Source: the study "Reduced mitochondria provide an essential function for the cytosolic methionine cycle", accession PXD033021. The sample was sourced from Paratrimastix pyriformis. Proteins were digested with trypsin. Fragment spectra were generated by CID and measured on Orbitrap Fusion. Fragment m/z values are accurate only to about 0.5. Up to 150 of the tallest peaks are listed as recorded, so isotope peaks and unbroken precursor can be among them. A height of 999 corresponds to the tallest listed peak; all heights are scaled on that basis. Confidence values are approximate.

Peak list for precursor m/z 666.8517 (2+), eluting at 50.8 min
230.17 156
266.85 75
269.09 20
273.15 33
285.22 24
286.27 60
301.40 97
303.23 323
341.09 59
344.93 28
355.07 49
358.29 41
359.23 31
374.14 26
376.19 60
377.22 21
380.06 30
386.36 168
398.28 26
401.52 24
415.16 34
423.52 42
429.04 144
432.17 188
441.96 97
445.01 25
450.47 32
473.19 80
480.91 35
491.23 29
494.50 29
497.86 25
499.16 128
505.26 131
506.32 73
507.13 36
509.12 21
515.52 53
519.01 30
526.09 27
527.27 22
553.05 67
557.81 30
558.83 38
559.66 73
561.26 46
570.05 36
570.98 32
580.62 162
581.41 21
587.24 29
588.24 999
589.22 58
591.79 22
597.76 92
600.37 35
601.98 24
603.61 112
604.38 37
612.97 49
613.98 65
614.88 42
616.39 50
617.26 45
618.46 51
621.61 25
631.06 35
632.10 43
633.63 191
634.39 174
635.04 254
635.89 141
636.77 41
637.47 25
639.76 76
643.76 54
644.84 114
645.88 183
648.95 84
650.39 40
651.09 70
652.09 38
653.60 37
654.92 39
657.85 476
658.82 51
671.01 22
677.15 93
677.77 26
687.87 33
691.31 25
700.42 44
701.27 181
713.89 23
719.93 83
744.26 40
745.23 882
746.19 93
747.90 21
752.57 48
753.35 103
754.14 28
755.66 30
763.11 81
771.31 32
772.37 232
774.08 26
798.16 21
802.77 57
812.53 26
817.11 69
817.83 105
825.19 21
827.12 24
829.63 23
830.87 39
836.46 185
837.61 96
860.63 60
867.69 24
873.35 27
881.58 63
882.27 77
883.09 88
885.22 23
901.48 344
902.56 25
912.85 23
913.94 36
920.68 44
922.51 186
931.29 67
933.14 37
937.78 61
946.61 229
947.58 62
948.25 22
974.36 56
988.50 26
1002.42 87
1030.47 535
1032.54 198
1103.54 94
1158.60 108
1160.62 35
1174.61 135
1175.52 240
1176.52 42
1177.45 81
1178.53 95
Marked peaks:
303.23 y2
432.17 y3
561.26 y4
745.23 y6
1032.54 y9
473.19 b3
588.24 b4
701.27 b5
772.37 b6
901.48 b7
1030.47 b8
1158.60 b9
415.16 y3-NH3
273.15 a1
657.85 p-H2O++
589.22 b4 M+1
746.19 y6 M+1
902.56 b7 M+1
Possible peptides:
1) [+229.1629]-ATADLAEEQR 0.99
PTMs: a TMT 6/10/11-plex tag on the N-terminus | Elemental formula: C52[13C]4H94N15[15N]O21 | Share of listed intensity explained: 37% | Cleavages seen: 8 of 9 | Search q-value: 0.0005 | Source protein: Neurofilament triplet l (PAPYR_1711, A0ABQ8UR48) | Organism: Paratrimastix pyriformis | Observed mass: 1331.689 Da | Order not fixed by the main ion series: T2-A3